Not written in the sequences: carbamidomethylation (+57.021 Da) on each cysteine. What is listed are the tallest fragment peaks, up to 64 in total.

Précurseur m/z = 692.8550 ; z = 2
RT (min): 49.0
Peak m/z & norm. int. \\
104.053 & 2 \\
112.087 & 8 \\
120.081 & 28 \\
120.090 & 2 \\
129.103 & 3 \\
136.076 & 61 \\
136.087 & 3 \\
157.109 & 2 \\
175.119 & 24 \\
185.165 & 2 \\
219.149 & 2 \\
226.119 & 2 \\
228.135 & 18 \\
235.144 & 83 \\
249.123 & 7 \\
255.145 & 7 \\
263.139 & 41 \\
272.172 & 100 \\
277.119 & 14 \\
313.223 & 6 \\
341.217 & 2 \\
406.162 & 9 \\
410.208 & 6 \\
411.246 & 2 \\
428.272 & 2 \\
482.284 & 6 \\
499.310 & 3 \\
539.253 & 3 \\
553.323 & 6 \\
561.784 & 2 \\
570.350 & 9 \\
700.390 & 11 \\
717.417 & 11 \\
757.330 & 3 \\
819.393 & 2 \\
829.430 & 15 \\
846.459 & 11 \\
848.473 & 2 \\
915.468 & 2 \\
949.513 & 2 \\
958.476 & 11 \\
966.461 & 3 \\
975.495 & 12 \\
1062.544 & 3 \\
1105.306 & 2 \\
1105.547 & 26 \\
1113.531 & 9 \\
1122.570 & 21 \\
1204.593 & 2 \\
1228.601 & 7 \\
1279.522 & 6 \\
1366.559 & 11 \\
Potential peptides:
1. YVFEEFAARPR 0.99
Mods: none; Formula: C65H93N17O17; Bond coverage: 9 of 10; Neutral mass: 1383.695 Da; Stretches of unproven order: Y1-V2
Matched peaks: {"175.119": "y1 +R", "272.172": "y2 +P", "428.272": "y3 +R", "499.310": "y4 +A", "570.350": "y5 +A", "717.417": "y6 +F", "846.459": "y7 +E", "975.495": "y8 +E", "1122.570": "y9 +F", "561.784": "y9^2", "263.139": "b2 +YV", "410.208": "b3 +F", "539.253": "b4 +E", "1113.531": "b9", "157.109": "y1-H2O", "255.145": "y2-NH3", "411.246": "y3-NH3", "482.284": "y4-NH3", "553.323": "y5-NH3", "700.390": "y6-NH3", "829.430": "y7-NH3", "958.476": "y8-NH3", "1105.547": "y9-NH3", "235.144": "a2", "249.123": "FE-CO internal", "277.119": "FE internal", "406.162": "FEE internal", "112.087": "immonium R-NH3", "120.081": "immonium F", "136.076": "immonium Y"}

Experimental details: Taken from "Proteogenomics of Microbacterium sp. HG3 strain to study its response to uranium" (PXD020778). Biological source: Microbacterium sp. Sample conditions: strain: HG3. Cleavage enzyme: trypsin. For these measurements the instrument was Q Exactive HF.